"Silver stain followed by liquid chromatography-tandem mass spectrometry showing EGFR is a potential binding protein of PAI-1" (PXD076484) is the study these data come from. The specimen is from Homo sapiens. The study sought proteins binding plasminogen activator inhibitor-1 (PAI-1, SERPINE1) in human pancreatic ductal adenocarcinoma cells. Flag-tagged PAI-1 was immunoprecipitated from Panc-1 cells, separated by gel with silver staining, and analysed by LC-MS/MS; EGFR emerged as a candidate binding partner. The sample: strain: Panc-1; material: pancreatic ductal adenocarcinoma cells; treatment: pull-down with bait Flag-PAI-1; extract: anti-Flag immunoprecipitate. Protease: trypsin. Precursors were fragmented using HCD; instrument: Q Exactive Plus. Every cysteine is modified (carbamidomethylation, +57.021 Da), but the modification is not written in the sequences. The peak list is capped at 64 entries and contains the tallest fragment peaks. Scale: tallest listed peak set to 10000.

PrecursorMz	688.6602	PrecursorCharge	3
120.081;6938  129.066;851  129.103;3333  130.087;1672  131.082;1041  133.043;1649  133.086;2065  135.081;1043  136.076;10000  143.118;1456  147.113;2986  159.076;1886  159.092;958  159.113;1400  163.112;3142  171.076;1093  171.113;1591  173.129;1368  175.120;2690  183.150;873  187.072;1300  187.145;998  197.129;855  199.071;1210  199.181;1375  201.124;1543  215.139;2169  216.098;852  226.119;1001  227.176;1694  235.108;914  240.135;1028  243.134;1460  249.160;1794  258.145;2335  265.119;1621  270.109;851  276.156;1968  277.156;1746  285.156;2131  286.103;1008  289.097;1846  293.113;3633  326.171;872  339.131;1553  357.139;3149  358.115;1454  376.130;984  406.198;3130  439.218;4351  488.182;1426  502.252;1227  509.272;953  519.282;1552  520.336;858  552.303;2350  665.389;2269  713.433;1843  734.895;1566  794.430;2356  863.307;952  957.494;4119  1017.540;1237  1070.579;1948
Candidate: ESSAMCQSLLYELLYEK 99%
Modifications: only the fixed ones
Formula: C90H142N20O31S2
Monoisotopic mass: 2062.9591 Da
Intensity explained: 44%
Bonds covered: 8 of 16
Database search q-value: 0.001
From protein: OTU domain-containing protein 4 (OTUD4, Q01804)
Location: 159-175
Organism: Homo sapiens
Measured neutral mass: 2062.959 Da
Ions assigned:
120.081;6938[unassigned]  129.066;851[unassigned]  129.103;3333[y1-H2O]  130.087;1672[y1-NH3]  131.082;1041[unassigned]  133.043;1649[Imm-C(cam)]  133.086;2065[unassigned]  135.081;1043[unassigned]  136.076;10000[Imm-Y]  143.118;1456[unassigned]  147.113;2986[y1]  159.076;1886[unassigned]  159.092;958[unassigned]  159.113;1400[unassigned]  163.112;3142[unassigned]  171.076;1093[unassigned]  171.113;1591[unassigned]  173.129;1368[unassigned]  175.120;2690[unassigned]  183.150;873[unassigned]  187.072;1300[unassigned]  187.145;998[unassigned]  197.129;855[unassigned]  199.071;1210[b2-H2O]  199.181;1375[unassigned]  201.124;1543[unassigned]  215.139;2169[unassigned]  216.098;852[unassigned]  226.119;1001[unassigned]  227.176;1694[unassigned]  235.108;914[unassigned]  240.135;1028[unassigned]  243.134;1460[unassigned]  249.160;1794[unassigned]  258.145;2335[y2-H2O]  265.119;1621[unassigned]  270.109;851[unassigned]  276.156;1968[y2]  277.156;1746[unassigned]  285.156;2131[unassigned]  286.103;1008[b3-H2O]  289.097;1846[unassigned]  293.113;3633[unassigned]  326.171;872[unassigned]  339.131;1553[unassigned]  357.139;3149[b4-H2O]  358.115;1454[unassigned]  376.130;984[internal CQS]  406.198;3130[internal LYE]  439.218;4351[y3]  488.182;1426[b5-H2O]  502.252;1227[unassigned]  509.272;953[unassigned]  519.282;1552[internal LLYE]  520.336;858[unassigned]  552.303;2350[y4]  665.389;2269[y5]  713.433;1843[unassigned]  734.895;1566[unassigned]  794.430;2356[y6]  863.307;952[b8-H2O]  957.494;4119[y7]  1017.540;1237[unassigned]  1070.579;1948[y8]